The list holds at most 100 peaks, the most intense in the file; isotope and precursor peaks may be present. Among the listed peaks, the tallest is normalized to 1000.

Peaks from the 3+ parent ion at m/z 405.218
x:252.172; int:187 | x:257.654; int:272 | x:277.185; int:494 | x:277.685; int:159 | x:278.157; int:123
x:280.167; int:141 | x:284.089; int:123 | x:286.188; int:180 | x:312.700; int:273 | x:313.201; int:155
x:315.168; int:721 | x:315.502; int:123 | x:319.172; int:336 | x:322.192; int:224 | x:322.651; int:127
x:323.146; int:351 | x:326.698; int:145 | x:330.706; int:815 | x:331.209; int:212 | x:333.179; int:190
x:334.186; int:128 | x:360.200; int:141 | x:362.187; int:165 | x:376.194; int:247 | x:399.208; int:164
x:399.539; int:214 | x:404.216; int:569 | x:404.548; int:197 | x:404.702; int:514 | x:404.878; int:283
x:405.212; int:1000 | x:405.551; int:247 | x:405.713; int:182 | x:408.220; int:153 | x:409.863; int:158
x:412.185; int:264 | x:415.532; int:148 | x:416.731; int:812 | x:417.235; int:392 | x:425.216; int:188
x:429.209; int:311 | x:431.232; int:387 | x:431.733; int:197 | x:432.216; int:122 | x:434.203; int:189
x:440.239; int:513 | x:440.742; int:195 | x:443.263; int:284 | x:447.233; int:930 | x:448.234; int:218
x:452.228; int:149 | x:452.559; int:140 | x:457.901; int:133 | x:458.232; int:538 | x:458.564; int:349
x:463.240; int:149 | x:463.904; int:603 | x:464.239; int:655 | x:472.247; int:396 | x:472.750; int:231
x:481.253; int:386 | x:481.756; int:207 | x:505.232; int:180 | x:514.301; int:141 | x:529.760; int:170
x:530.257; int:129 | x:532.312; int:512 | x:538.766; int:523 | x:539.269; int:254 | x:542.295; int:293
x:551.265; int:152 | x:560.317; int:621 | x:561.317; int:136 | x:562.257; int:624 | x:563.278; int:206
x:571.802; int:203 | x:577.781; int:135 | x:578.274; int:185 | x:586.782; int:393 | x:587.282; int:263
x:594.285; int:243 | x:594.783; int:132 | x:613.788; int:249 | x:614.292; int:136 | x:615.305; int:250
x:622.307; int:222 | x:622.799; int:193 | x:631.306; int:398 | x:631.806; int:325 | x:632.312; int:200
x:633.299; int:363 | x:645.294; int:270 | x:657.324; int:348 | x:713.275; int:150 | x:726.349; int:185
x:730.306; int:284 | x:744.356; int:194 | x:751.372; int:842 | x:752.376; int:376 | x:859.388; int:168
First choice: GRKPAAAGADGSR
Estimated confidence: strong, 90%
Mods: none
Chemical formula: C48H84N20O17
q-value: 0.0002
From protein: Vegetative protein (vegA, P07935)
Organism: Myxococcus xanthus
Fragment matches: 562.26 = y6, 633.30 = y7, 319.17 = y3, 399.54 = precursor-NH3³⁺, 434.20 = y4, 505.23 = y5, 399.21 = precursor-H2O³⁺, 326.70 = b7²⁺

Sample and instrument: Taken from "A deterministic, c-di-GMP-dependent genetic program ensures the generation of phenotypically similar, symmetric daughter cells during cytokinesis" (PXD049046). Sample: Myxococcus xanthus. Proteolytic enzyme: trypsin. Instrument: Orbitrap Exploris 480, HCD.